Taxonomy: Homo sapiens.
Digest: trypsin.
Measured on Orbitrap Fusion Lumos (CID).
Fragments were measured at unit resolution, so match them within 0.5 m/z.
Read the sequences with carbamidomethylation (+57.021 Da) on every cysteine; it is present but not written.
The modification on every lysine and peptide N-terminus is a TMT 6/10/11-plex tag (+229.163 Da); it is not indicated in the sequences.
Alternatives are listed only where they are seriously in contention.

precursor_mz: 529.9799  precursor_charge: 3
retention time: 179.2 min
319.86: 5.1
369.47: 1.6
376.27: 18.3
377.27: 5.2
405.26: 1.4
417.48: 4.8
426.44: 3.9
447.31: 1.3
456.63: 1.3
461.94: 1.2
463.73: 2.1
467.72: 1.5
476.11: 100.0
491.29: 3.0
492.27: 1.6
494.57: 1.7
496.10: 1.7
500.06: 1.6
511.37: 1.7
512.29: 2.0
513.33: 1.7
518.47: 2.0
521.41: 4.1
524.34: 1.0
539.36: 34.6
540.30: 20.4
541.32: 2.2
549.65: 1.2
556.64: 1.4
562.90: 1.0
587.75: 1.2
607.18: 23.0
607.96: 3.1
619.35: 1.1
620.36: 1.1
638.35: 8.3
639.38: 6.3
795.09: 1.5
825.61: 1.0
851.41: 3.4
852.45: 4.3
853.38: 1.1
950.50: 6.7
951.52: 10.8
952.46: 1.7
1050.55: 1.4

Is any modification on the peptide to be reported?
Nope.

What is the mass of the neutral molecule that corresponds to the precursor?
Result 1586.918 Da; calc: (m/z − 1.00728) × 3.

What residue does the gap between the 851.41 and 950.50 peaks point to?
Measured gap 99.09 versus residue mass 99.07: a match to valine (V).

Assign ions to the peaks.
y1 376.27
y2 539.36
y3 638.35
y3^2 319.86
b5 851.41
b6 950.50
b6^2 476.11
y2-18 521.41
y6-18 951.52
b8^2 or y8-17^2 607.18
y1+i 377.27
y6-18+i 952.46

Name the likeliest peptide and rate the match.
* EFITMVVYK: 0.98

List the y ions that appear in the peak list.
y1, y2 and y3.

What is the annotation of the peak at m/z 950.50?
Ion b6 is the peak at m/z 950.50: the first 6 residues (EFITMV), charge 1+.

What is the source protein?
Calpain-7 (CAPN7, Q9Y6W3), residues 604 to 612.

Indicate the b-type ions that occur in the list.
b5 and b6.